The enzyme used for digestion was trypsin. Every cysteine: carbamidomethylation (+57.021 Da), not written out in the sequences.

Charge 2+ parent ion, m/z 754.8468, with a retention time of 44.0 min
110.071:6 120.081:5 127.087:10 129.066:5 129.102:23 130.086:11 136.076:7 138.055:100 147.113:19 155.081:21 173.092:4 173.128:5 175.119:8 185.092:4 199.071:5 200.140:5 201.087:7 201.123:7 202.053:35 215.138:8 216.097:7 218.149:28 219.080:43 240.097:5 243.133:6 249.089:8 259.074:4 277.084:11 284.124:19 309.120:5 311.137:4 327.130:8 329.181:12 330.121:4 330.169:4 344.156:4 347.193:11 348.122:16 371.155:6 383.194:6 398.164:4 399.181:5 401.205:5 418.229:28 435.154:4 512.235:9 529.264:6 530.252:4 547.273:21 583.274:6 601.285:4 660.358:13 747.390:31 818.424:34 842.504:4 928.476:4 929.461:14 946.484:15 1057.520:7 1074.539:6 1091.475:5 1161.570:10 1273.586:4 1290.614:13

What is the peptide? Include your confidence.
AM[+15.9949]ESQQASLEAEAK - very high

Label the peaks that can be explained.
y1-H2O+ = 129.102, y1-NH3+ = 130.086, y1+ = 147.113, b2-CH4SO+ = 155.081, internal-EA-CO = 173.092, y2-H2O+ = 200.140, internal-EA = 201.087, y2-NH3+ = 201.123, internal-LE-CO = 215.138, internal-SQ = 216.097, y2+ = 218.149, b2+ = 219.080, internal-LE = 243.133, internal-M[+15.9949]E-CO = 249.089, internal-M[+15.9949]E-H2O = 259.074, internal-M[+15.9949]E = 277.084, b3-CH4SO+ = 284.124, y3-H2O+ = 329.181, y3-NH3+ = 330.169, internal-SQQ = 344.156, y3+ = 347.193, b3+ = 348.122, b4-CH4SO+ = 371.155, y4-NH3+ = 401.205, y4+ = 418.229, b4+ = 435.154, y5-H2O+ = 529.264, y5+ = 547.273, y6+ = 660.358, y7+ = 747.390, y8+ = 818.424, y9-H2O+ = 928.476, y9-NH3+ = 929.461, y9+ = 946.484, y10-NH3+ = 1057.520, y10+ = 1074.539, b10+ = 1091.475, y11+ = 1161.570, y12-NH3+ = 1273.586, y12+ = 1290.614

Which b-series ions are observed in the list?
b2, b3, b4 and b10.

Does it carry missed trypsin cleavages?
Missed cleavages: none.